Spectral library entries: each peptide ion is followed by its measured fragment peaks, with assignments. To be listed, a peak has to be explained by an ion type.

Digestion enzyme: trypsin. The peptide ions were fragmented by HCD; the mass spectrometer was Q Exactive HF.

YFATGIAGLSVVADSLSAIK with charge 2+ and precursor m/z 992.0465
120.08;40% (Imm-F)
129.10;19% (y1-H2O)
136.08;87% (Imm-Y)
147.11;23% (y1)
159.08;10% (TG internal)
173.09;15% (AT internal)
212.10;14% (ATG-H2O internal)
230.11;6% (ATG internal)
258.14;23% (GLS internal)
260.20;13% (y2)
283.14;100% (a2)
302.15;11% (FAT-H2O internal)
311.14;95% (b2)
320.16;12% (FAT internal)
329.18;28% (AGLS internal)
331.23;15% (y3)
382.18;39% (b3)
418.27;38% (y4)
465.21;12% (b4-H2O)
483.22;14% (b4)
512.25;9% (a5)
522.23;13% (b5-H2O)
531.35;11% (y5)
540.24;16% (b5)
618.38;48% (y6)
733.41;23% (y7)
804.45;43% (y8)
903.51;54% (y9)
1443.85;7% (y15)
1500.85;13% (y16)
1601.90;11% (y17)
ID confidence: probable
Lower-ranked matches: YFATGIGALSVVADSLSAIK (outside chance)

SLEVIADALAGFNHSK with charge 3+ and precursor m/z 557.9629
102.06;2% (Imm-E)
110.07;3% (Imm-H)
120.08;31% (Imm-F)
129.10;3% (y1-H2O)
147.11;1% (y1)
157.13;8% (IA-CO internal)
173.13;100% (a2)
183.11;7% (b2-H2O)
185.13;4% (IA internal)
185.16;13% (VI-CO internal)
187.07;2% (AD internal)
201.12;46% (b2)
211.11;3% (EV-H2O internal)
213.16;6% (VI internal)
229.12;18% (EV internal)
234.14;2% (y2)
243.13;2% (LE internal)
258.11;7% (ADA internal)
300.16;11% (IAD internal)
312.15;2% (b3-H2O)
324.19;2% (LEV-H2O internal)
330.17;10% (b3)
342.20;2% (LEV internal)
371.19;3% (IADA internal)
413.24;2% (EVIA internal)
485.25;3% (y4)
689.34;15% (y6)
743.35;2% (y7-NH3)
760.38;19% (y7)
873.45;7% (y8)
944.49;5% (y9)
1059.52;6% (y10)
1130.56;6% (y11)
1131.56;6% (y11 isotope)
ID confidence: secure

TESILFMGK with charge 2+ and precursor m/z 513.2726
102.06;14% (Imm-E)
104.05;5% (Imm-M)
120.08;29% (Imm-F)
129.10;30% (y1-H2O)
130.09;7% (y1-NH3)
147.11;16% (y1)
173.13;11% (SI-CO internal)
186.12;12% (y2-H2O)
201.12;12% (SI internal)
203.10;100% (a2)
204.13;30% (y2)
213.09;2% (b2-H2O)
227.18;2% (IL internal)
231.10;51% (b2)
261.16;8% (LF internal)
300.12;15% (b3-H2O)
314.21;23% (SIL internal)
318.13;9% (b3)
335.17;28% (y3)
461.27;11% (SILF internal)
482.24;25% (y4)
595.33;23% (y5)
708.41;6% (y6)
795.44;42% (y7)
ID confidence: secure

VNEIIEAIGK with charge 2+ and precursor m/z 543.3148
102.06;36% (Imm-E)
129.10;82% (y1-H2O)
130.09;51% (y1-NH3)
147.11;63% (y1)
186.12;46% (a2)
197.09;49% (b2-NH3)
204.13;77% (y2)
214.12;100% (b2)
314.17;34% (IEA internal)
317.22;42% (y3)
325.15;11% (b3-H2O)
326.14;24% (b3-NH3)
343.16;51% (b3)
357.18;14% (NEI internal)
388.26;41% (y4)
427.25;26% (IIEA internal)
517.30;30% (y5)
630.38;100% (y6)
743.47;46% (y7)
872.51;40% (y8)
986.55;12% (y9)
ID confidence: secure

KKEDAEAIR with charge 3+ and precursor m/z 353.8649
102.06;29% (Imm-E)
112.09;2% (Imm-R-NH3)
129.10;24% (b2(2+))
157.13;10% (AI-CO internal)
158.09;8% (y1-NH3)
173.09;13% (AE-CO internal)
175.12;68% (y1)
185.13;5% (AI internal)
201.09;9% (AE internal)
240.17;5% (b2-NH3)
271.18;7% (y2-NH3)
288.20;32% (y2)
342.22;2% (y3-NH3)
359.24;100% (y3)
368.23;2% (b3-H2O)
369.21;3% (b3-NH3)
386.24;2% (b3)
444.21;5% (KEDA internal)
470.27;29% (y4-H2O)
483.26;3% (b4-H2O)
484.24;6% (b4-NH3)
488.28;34% (y4)
501.27;5% (b4)
554.29;3% (b5-H2O)
555.28;2% (b5-NH3)
559.32;10% (y5)
572.30;2% (b5)
674.35;1% (y6)
684.32;2% (b6-NH3)
803.39;2% (y7)
ID confidence: secure

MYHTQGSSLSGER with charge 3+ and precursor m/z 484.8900
101.07;9% (Imm-Q)
102.06;12% (Imm-E)
104.05;18% (Imm-M)
110.07;41% (Imm-H)
112.09;4% (Imm-R-NH3)
136.08;26% (Imm-Y)
158.09;5% (y1-NH3)
175.12;30% (y1)
216.10;16% (y4-NH3(2+))
258.14;10% (LSG internal)
287.13;3% (y2-NH3)
361.18;38% (y3)
431.19;5% (y4-NH3)
432.17;9% (b3)
448.22;100% (y4)
561.30;27% (y5)
648.33;18% (y6)
718.30;3% (b6)
792.38;4% (y8)
874.35;7% (b8-H2O)
ID confidence: secure